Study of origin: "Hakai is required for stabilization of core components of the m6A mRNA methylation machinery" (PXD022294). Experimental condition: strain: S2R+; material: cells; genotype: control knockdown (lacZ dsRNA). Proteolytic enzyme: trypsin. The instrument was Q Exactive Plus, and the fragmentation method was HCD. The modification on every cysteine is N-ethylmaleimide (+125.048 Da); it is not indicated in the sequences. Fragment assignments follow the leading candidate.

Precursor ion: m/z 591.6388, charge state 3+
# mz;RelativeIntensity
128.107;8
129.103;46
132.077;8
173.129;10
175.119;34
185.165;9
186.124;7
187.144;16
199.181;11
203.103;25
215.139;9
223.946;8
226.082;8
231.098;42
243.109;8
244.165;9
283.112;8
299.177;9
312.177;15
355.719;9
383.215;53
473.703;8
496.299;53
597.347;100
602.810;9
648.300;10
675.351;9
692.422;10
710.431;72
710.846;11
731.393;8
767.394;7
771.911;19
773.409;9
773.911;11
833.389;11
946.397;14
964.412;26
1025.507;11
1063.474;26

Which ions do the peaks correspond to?
- y5, 597.347
- y6, 710.431
- y4, 496.299
- y3, 383.215
- b2, 231.098
- y1, 175.119
- b8, 1063.474
- b7, 964.412
- a2, 203.103
- y12^2, 771.911
- internal-LT-CO, 187.144
- y2, 312.177
- b7-H2O, 946.397
- y6-H2O, 692.422
- y6^2, 355.719
- y5^2, 299.177
- internal-LT, 215.139
- b7-H2O^2, 473.703

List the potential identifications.
  TEFKECTVLTIAHR (99%)